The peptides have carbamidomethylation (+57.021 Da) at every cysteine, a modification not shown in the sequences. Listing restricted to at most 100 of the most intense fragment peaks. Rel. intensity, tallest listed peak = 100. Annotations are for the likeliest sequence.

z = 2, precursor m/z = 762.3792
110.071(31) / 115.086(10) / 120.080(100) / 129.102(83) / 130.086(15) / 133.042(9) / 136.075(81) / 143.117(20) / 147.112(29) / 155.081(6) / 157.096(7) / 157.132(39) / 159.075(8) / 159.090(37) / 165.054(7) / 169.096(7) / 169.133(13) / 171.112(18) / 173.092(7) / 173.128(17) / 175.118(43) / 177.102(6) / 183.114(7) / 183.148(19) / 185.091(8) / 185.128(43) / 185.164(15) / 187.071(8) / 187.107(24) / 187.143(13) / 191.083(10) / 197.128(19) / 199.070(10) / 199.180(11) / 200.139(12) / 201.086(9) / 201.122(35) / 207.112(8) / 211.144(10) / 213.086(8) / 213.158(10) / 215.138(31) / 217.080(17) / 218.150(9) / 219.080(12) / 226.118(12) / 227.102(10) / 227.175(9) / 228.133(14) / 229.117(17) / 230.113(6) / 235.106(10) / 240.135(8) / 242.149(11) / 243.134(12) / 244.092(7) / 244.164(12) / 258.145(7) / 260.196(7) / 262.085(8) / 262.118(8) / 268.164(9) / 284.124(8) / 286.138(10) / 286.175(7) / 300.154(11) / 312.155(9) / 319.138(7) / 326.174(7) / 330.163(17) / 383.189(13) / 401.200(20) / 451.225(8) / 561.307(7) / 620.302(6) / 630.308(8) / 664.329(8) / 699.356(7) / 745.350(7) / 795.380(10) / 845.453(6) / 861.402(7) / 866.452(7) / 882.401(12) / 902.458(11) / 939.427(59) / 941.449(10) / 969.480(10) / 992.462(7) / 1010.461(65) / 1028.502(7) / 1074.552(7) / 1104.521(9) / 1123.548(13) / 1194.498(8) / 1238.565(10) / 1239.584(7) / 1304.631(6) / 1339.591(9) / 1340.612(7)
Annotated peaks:
mz,ion
175.118,y1
451.225,y3
795.380,y6
882.401,y7
939.427,y8
1010.461,y9
1123.548,y10
1238.565,y11
185.128,b2
286.175,b3
401.200,b4
992.462,y9-18
268.164,b3-18
383.189,b4-18
157.132,a2
242.149,IAG internal
300.154,DIA internal
312.155,ITD-18 internal
330.163,ITD internal
120.080,imm(F)
159.090,imm(W)
Best hit: AITDIAGSSAWFER (0.99)
Molecular formula: C68H102N18O22
Backbone bonds with an ion: 9 of 13
Precursor neutral mass: 1522.744 Da
Order taken from the database: A1-I2, S9-W11, F12-E13

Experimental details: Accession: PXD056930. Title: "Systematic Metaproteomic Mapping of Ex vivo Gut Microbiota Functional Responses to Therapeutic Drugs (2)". Ex vivo fecal microbiota cultured with drugs; proteins trypsin-digested; label-free nanoLC-MS/MS on C18 tip column, 1 h gradient, Orbitrap Exploris 480, DDA top-15 HCD. Conditions of this sample: organism: human gut metagenome; material: feces (ex vivo cultured gut microbiota). The sample was digested using trypsin. Mass spectrometer Orbitrap Exploris 480, fragmentation HCD.